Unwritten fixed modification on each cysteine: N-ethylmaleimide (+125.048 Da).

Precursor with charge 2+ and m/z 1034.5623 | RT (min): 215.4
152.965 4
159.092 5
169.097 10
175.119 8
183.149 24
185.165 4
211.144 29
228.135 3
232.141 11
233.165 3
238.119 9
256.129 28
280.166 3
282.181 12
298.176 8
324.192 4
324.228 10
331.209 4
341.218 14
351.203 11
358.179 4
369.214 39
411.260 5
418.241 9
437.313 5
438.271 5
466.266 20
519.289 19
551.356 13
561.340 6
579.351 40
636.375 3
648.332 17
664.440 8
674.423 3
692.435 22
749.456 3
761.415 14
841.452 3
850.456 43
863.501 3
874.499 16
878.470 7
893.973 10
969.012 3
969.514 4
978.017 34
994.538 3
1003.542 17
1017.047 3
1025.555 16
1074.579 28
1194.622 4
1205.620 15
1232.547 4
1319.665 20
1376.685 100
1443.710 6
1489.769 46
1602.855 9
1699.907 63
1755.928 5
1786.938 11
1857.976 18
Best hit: IPASPIIGNMAELLETSVGR
Chance of being right: 99%
Elemental formula: C90H154N24O29S
Error: +3.2 ppm
Bonds covered: 19 of 19
Protein match: Titin (clone 1.14, B7Z0I8)
Neutral mass: 2067.110 Da
Order taken from the database: none
Fragment assignments: {"internal-PA": 169.097, "y1": 175.119, "a2": 183.149, "b2": 211.144, "y2": 232.141, "internal-PAS-H2O": 238.119, "internal-PAS": 256.129, "internal-SPI-H2O": 280.166, "b3": 282.181, "internal-SPI": 298.176, "internal-PII": 324.228, "y3": 331.209, "a4": 341.218, "b4-H2O": 351.203, "b4": 369.214, "internal-SPII": 411.260, "y4": 418.241, "a5": 438.271, "b5": 466.266, "y5": 519.289, "a6": 551.356, "b6-H2O": 561.340, "b6": 579.351, "y6": 648.332, "a7": 664.440, "b7-H2O": 674.423, "b7": 692.435, "b8": 749.456, "y7": 761.415, "y16-H2O(2+)": 841.452, "y16(2+)": 850.456, "b9": 863.501, "y8": 874.499, "y17(2+)": 893.973, "y19-H2O(2+)": 969.012, "y19-NH3(2+)": 969.514, "y19(2+)": 978.017, "b10": 994.538, "y9": 1003.542, "p-H2O(2+)": 1025.555, "y10": 1074.579, "b12": 1194.622, "y11": 1205.620, "y12": 1319.665, "y13": 1376.685, "y14": 1489.769, "y15": 1602.855, "y16": 1699.907, "y17": 1786.938, "y18": 1857.976}

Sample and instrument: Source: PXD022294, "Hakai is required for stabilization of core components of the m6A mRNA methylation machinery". The biological source of the sample is Drosophila melanogaster. Recorded for this sample: strain: S2R+; material: cells; genotype: control knockdown (lacZ dsRNA). The proteins had been digested by trypsin. Instrument: Q Exactive Plus (fragmentation by HCD).